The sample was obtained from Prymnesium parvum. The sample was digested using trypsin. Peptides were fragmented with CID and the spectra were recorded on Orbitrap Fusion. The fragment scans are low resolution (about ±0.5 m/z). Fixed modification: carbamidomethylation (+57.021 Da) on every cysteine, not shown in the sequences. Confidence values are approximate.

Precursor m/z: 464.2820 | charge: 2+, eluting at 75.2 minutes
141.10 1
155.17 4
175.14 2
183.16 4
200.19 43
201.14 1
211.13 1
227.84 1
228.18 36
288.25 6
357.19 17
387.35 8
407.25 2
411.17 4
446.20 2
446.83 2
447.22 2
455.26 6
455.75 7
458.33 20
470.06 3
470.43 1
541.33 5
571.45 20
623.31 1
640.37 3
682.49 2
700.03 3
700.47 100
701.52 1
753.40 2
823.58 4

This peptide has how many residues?
It has 8 residues.

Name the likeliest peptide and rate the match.
NIEIAVLR
P(correct): 0.99
Alternatives: none

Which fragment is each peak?
- 175.14: y1
- 200.19: a2
- 211.13: b2-NH3
- 228.18: b2
- 288.25: y2
- 357.19: b3
- 387.35: y3
- 407.25: y7^2+
- 455.26: parent-H2O^2+
- 458.33: y4
- 541.33: b5
- 571.45: y5
- 640.37: b6
- 682.49: y6-H2O
- 700.47: y6
- 701.52: y6 13C
- 753.40: b7

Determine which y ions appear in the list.
y1, y2, y3, y4, y5, y6 and y7.

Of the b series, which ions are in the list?
b2, b3, b5, b6 and b7.